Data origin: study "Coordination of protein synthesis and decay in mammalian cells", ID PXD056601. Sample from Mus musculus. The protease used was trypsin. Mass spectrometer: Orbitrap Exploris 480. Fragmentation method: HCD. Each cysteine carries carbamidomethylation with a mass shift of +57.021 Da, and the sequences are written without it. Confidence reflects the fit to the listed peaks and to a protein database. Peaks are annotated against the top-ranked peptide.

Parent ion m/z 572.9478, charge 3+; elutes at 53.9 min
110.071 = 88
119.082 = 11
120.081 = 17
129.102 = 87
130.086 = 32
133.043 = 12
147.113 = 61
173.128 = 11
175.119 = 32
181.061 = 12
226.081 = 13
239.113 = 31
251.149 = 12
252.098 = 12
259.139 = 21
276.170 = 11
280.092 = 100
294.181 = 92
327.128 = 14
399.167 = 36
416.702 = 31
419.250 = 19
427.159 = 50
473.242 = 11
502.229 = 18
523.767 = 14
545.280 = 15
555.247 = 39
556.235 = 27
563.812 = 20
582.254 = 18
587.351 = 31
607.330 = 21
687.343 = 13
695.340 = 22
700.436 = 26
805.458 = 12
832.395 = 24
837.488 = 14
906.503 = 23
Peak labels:
m/z 110.071: imm H
m/z 129.102: y1-18
m/z 130.086: y1-17
m/z 133.043: imm C(cam)
m/z 147.113: y1
m/z 226.081: b2-17
m/z 294.181: y5^2+
m/z 327.128: b3-17
m/z 419.250: y7^2+
m/z 563.812: y10^2+
m/z 587.351: y5
m/z 607.330: y11^2+
m/z 687.343: y12^2+
m/z 700.436: y6
m/z 837.488: y7
Top hit: QNTCSSTTHLAQQLK (prob. 99%)
Modifications: only the fixed ones
Formula: C69H117N23O26S
Monoisotopic mass: 1715.8261 Da
Error: -2.6 ppm
Backbone bonds with an ion: 7 of 14
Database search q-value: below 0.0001
Protein: Anillin (Anln, Q8K298)
Position in protein: 409-423
Taxon: Mus musculus
Order not shown by the fragments: Q1-T3, S6-T8, A11-L14